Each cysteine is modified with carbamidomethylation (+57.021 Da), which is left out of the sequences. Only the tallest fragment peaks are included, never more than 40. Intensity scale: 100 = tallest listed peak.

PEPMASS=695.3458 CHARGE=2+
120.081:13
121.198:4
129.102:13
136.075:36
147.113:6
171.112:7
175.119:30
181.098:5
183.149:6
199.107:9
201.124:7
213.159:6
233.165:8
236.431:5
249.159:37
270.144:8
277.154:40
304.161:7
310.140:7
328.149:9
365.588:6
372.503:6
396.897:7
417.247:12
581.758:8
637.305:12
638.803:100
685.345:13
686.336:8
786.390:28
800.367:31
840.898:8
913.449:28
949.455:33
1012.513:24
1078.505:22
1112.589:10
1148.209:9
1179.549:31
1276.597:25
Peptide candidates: {"IPTEYTMHIER": "99%"}
PTMs: none | Chemical formula: C61H96N16O19S | Error: +0.9 ppm | Matched intensity: 58% | Protein match: Thyrotropin subunit beta (TSHB, P01222) | Position in protein: 23-33 | Taxon: Homo sapiens | Observed mass: 1388.677 Da | Stretches of unproven order: M7-H8
Peak labels:
120.081:13 unknown
121.198:4 unknown
129.102:13 unknown
136.075:36 immonium Y
147.113:6 unknown
171.112:7 internal-PT-CO
175.119:30 y(1)
181.098:5 internal-PT-H2O
183.149:6 a(2)
199.107:9 internal-PT
201.124:7 unknown
213.159:6 unknown
233.165:8 unknown
236.431:5 unknown
249.159:37 unknown
270.144:8 unknown
277.154:40 unknown
304.161:7 y(2)
310.140:7 internal-PTE-H2O
328.149:9 internal-PTE
365.588:6 unknown
372.503:6 unknown
396.897:7 unknown
417.247:12 y(3)
581.758:8 y(9)-NH3²⁺
637.305:12 unknown
638.803:100 y(10)²⁺
685.345:13 y(5)
686.336:8 precursor-H2O²⁺
786.390:28 y(6)
800.367:31 unknown
840.898:8 unknown
913.449:28 unknown
949.455:33 y(7)
1012.513:24 unknown
1078.505:22 y(8)
1112.589:10 unknown
1148.209:9 unknown
1179.549:31 y(9)
1276.597:25 y(10)

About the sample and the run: Taxon: Homo sapiens. Frag. method: HCD.